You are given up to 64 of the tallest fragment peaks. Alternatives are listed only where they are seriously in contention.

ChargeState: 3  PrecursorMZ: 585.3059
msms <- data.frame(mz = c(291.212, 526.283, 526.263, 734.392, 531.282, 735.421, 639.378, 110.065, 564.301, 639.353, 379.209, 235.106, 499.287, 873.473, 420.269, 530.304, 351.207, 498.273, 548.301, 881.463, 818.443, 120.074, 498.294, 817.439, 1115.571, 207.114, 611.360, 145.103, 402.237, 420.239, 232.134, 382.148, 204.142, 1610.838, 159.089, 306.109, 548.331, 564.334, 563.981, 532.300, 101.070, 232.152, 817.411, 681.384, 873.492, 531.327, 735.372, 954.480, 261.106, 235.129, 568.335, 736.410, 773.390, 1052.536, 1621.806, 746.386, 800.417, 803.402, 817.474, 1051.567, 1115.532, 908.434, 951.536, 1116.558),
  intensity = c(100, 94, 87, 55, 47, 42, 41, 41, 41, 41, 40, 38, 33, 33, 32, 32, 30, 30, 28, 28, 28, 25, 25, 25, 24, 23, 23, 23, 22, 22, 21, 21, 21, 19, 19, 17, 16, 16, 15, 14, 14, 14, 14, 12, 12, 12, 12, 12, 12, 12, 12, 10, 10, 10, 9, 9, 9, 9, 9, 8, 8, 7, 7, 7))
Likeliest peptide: [iTRAQ4plex]-SFFIPHM[Oxidation]WQEK[iTRAQ4plex] (99%)
Modifications: an iTRAQ 4-plex tag on the N-terminus, oxidation on M7 and an iTRAQ 4-plex tag on K11; Molecular formula: C78[13C]6H120N18[15N]2O19S; Monoisotopic mass: 1752.8901 Da; Precursor mass error: +3.3 ppm; Matched intensity: 40%; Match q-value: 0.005; Precursor neutral mass: 1752.896 Da
Peak annotations: 101.070 = imm(Q) | 159.089 = imm(W) | 204.142 = a1 | 291.212 = y1 | 351.207 = a2 | 379.209 = b2 | 402.237 = y2-H2O | 498.273 = a3 | 526.283 = b3 | 530.304 = y3-H2O | 531.282 = y3-NH3 | 611.360 = a4 | 639.353 = b4 | 734.392 = y4 | 736.410 = b5 | 873.473 = b6 | 954.480 = y6-CH4SO | 1115.532 = y7

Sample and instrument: The biological material was derived from Arabidopsis thaliana. Protein cleavage by trypsin. The mass spectrometer used for acquisition was TripleTOF 5600.